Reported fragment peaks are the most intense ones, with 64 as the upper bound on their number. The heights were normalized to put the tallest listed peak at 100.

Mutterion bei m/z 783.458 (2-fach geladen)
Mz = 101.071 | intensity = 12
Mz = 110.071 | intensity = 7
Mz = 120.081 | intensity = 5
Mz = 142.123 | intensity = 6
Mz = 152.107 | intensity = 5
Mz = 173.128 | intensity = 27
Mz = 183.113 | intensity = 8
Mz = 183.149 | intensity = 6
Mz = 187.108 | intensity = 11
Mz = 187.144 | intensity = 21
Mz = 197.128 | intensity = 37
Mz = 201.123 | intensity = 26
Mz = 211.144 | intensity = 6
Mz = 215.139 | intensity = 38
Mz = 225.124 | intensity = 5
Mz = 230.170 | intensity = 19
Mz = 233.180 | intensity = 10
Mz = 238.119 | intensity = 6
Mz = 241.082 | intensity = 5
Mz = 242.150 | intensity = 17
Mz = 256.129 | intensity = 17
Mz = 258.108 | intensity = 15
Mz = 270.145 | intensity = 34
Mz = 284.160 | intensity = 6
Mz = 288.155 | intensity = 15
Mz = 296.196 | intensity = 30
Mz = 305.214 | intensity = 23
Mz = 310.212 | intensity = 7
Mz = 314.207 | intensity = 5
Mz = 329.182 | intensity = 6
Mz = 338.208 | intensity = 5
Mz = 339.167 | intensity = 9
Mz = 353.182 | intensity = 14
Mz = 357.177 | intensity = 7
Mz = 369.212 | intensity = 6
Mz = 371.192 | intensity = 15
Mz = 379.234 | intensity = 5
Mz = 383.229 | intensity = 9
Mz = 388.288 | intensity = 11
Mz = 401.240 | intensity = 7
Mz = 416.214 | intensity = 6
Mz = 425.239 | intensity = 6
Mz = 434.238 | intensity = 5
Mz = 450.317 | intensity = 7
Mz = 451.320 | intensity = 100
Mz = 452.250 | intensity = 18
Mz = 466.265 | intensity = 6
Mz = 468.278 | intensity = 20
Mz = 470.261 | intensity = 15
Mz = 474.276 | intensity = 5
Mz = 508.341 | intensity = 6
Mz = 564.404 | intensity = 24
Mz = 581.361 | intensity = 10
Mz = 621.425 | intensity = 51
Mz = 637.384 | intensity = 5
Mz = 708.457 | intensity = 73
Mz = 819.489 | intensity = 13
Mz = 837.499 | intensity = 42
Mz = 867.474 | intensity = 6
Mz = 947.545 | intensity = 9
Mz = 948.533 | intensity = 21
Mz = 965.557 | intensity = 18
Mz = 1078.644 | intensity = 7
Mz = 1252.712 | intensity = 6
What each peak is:
y1 +K(tmtpro)	451.320
y2 +L	564.404
y3 +G	621.425
y4 +S	708.457
y5 +E	837.499
y6 +Q	965.557
y7 +L	1078.644
y9 +SS	1252.712
b2 +LT	215.139
b3 +V	314.207
b4 +S	401.240
y5-H2O	819.489
y6-H2O	947.545
y6-NH3	948.533
y6-H2O++	474.276
b2-H2O	197.128
b3-H2O	296.196
b4-H2O	383.229
b5-H2O	470.261
a2	187.144
internal TV-CO	173.128
internal TV-H2O	183.113
internal VS	187.108
internal TV	201.123
internal LQ	242.150
internal QE	258.108
internal TVS-H2O	270.145
internal TVS	288.155
internal SLQ	329.182
internal LQE-H2O	353.182
internal LQE	371.192
internal SSLQ	416.214
Imm-Q	101.071
whole tag	305.214
Call: LTVSSLQESGLK(tmtpro)
Assignment confidence: 99%
Mods: a TMTpro tag on K12
Molecular formula: C62[13C]7H121N15[15N]2O23
Intensity explained: 76%
Cleavages seen: 10 of 11
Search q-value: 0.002
Source protein: Filamin-A (FLNA, P21333)

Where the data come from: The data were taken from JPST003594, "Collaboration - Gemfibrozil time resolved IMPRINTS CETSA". Source organism: Homo sapiens. PC3 cells treated with gemfibrozil or DMSO, heat-challenged at several temperatures, soluble proteins digested, TMT16 labelled and pooled per temperature, fractionated offline, analysed on a Q Exactive. Recorded for this sample: strain: PC3; fraction: 8. Digestion of the proteins employed trypsin. Mass spectrometer: Q Exactive. Fragmentation method: HCD.